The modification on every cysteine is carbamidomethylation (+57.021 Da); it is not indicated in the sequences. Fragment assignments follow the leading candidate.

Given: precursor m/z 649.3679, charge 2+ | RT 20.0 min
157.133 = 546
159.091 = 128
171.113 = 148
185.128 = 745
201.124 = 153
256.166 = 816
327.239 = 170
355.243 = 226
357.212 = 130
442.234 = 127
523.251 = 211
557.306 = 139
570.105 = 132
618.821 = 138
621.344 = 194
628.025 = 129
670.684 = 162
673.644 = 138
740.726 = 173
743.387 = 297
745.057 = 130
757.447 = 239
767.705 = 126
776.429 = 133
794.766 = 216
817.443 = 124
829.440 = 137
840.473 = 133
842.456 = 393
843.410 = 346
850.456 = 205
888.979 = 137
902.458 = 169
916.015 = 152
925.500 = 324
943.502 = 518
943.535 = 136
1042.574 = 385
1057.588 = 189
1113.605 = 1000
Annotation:
355.24	y3 +VTK[+8.0142]
743.39	y6 +QEM
842.46	y7 +V
1113.61	y10 +AVT
557.31	y10^2+
185.13	b2 +AI
256.17	b3 +A
943.50	b9
1042.57	b10 +V
925.50	y8-H2O
157.13	a2
171.11	AV internal
201.12	VT internal
Top candidate: AIAVTVQEMVTK[+8.0142]
Estimated confidence: 99%
PTMs: a heavy SILAC label on K12 | Molecular formula: C50[13C]6H100N12[15N]2O18S | Calculated monoisotopic mass: 1296.7203 Da | Precursor error: +0.8 ppm | Intensity explained: 56% | Bonds covered: 6 of 11 | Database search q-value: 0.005 | From protein: Talin-1 (TLN1, Q9Y490) | Protein's organism: Homo sapiens | Order not fixed by the main ion series: A1-I2, V4-T5, Q7-M9, T11-K12

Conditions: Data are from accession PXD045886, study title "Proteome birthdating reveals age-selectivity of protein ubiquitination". The sample is from Homo sapiens. Recorded for this sample: treatment: vehicle (DMSO). Protease for the digest: trypsin. Instrument = Orbitrap Fusion Lumos; fragmentation = HCD.